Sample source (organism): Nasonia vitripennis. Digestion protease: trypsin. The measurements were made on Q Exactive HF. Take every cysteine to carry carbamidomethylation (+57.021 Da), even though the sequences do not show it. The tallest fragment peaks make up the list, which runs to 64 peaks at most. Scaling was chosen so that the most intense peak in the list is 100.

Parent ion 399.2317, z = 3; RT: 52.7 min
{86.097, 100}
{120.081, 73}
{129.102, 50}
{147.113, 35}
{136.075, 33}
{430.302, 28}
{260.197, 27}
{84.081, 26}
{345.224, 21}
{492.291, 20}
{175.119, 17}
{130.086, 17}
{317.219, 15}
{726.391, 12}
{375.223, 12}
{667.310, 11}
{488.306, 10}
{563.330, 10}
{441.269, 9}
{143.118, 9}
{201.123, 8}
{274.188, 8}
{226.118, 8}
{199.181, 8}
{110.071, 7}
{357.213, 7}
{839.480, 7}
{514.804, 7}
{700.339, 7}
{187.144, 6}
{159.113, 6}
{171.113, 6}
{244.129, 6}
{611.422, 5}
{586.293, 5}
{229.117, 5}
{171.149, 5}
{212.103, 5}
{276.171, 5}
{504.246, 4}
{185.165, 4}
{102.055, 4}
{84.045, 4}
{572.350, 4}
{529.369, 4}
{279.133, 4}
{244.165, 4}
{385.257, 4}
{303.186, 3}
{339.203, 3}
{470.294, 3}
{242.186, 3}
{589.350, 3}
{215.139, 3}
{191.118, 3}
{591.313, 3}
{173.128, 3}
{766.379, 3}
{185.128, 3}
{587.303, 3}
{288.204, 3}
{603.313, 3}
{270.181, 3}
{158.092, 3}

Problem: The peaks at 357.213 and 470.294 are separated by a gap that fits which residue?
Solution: Gap 113.081: leucine or isoleucine (L/I), residue mass 113.084.

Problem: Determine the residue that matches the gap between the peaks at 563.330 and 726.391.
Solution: A gap of 163.061 fits tyrosine (Y), residue mass 163.063.

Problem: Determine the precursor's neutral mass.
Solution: 1194.673 Da, where the mass equals 3 times (m/z − 1.00728).

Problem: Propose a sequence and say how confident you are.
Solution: LDKIYAFAVR
Confidence: 0.99

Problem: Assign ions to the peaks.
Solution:
* 175.119 = y1
* 274.188 = y2
* 345.224 = y3
* 492.291 = y4
* 563.330 = y5
* 726.391 = y6
* 839.480 = y7
* 229.117 = b2
* 357.213 = b3
* 470.294 = b4
* 158.092 = y1-NH3
* 339.203 = b3-H2O
* 201.123 = a2
* 143.118 = int. AV-CO
* 171.113 = int. AV
* 242.186 = int. KI
* 244.129 = int. DK
* 84.081 = imm. K-NH3
* 86.097 = imm. L/I
* 120.081 = imm. F
* 136.075 = imm. Y
Probable co-eluting peptide: M(+15.99)KLDYVLGLK (3+), giving y1 147.113, y2 260.197, y3 317.219, y4 430.302, b4 504.246, y5 529.369, b5 667.310, b6 766.379